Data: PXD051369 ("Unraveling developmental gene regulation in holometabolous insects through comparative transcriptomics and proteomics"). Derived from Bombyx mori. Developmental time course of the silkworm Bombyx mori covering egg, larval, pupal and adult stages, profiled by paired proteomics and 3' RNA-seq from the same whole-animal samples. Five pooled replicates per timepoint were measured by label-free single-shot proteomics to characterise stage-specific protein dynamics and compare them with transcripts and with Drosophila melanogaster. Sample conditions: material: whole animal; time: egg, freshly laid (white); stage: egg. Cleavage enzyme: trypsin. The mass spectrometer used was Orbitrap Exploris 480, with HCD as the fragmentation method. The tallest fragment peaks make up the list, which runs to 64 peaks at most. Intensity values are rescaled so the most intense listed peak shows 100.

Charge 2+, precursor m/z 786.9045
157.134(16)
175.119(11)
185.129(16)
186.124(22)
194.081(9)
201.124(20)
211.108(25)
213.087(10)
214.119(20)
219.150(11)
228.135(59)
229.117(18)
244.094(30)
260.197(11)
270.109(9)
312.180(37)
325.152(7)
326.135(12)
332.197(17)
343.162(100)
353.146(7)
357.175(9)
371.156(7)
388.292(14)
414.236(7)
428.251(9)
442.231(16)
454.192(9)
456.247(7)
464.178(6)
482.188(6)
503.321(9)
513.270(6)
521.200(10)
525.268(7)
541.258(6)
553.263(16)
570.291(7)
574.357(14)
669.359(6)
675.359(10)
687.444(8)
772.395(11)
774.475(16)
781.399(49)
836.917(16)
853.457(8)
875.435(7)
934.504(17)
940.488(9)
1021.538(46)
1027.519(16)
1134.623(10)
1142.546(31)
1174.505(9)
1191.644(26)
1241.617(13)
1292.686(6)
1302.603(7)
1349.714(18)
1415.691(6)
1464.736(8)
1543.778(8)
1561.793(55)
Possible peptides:
* ALFVDSSAELIDHR: 0.99
Modifications: none; Molecular formula: C69H109N19O23; Calculated mass: 1571.7944 Da; Mass error: +0.0 ppm; Intensity explained: 17%; Backbone bonds with an ion: 8 of 13; Protein match: 26S proteasome non-ATPase regulatory subunit 1 (A0A8R2AM35); Location: 115-128; Protein's organism: Bombyx mori; Order taken from the database: A1-L2, A8-D12
Assignments:
mz,ion
175.119,y1
312.180,y2
853.457,y7
940.488,y8
1027.519,y9
1142.546,y10
1241.617,y11
185.129,b2
332.197,b3
157.134,a2
Likely interfering peptide: VQDLNVEPDGTGLSC[Carbamidomethyl]SLADKIK (3+, m/z 787.07): b2 228.135, y2 260.197, b3 343.162, y3 388.292, b4 456.247, y4 503.321, b5 570.291, y5 574.357, b6 669.359, y6 687.444, y7 774.475, y8 934.504, y9 1021.538, y10 1134.623, y11 1191.644, y12 1292.686, y13 1349.714, y14 1464.736, y15 1561.793